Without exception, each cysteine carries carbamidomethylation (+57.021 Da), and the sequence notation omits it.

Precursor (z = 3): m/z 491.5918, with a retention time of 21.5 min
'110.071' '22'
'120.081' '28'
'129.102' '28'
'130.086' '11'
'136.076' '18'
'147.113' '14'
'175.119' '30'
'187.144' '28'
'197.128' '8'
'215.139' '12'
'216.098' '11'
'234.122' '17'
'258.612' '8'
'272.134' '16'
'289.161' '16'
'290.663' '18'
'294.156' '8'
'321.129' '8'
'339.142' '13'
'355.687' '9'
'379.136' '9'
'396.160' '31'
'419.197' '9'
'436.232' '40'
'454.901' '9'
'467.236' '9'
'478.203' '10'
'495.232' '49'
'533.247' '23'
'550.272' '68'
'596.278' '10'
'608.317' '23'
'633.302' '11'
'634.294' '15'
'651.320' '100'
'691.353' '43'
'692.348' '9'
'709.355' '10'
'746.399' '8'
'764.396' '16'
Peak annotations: 110.071: immonium H, 120.081: immonium F, 175.119: y1, 187.144: internal IT-28, 197.128: internal IT-18, 215.139: internal IT, 216.098: internal TN, 272.134: y2-17, 289.161: y2, 294.156: internal HGV, 321.129: b3-18, 339.142: b3, 379.136: b4-17, 396.160: b4, 419.197: y3-17, 436.232: y3, 467.236: a5, 478.203: b5-17, 495.232: b5, 533.247: y4-17, 550.272: y4, 608.317: b6, 633.302: y5-18, 634.294: y5-17, 651.320: y5, 691.353: b7-18, 692.348: b7-17, 709.355: b7, 746.399: y6-18, 764.396: y6
Proposed peptide: SNHGVITLTNFNR
Confidence in the match: 0.99
Modified residues: none; Chemical formula: C63H101N21O20; Calculated monoisotopic mass: 1471.7532 Da; Precursor error: +0.3 ppm; Bonds covered: 10 of 12; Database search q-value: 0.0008; From protein: Uncharacterized protein (H312_03047, A0A059EXW1); Species: Anncaliia algerae; Order not fixed by the main ion series: S1-H3

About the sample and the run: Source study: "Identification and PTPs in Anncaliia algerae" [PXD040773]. Sample species: Anncaliia algerae. Experimental condition: material: purified polar tubes from germinated spores; extract: total extract: 2.5% SDS with 100 mM DTT. The proteins were cleaved with trypsin. Instrument = Q Exactive HF; fragmentation = HCD.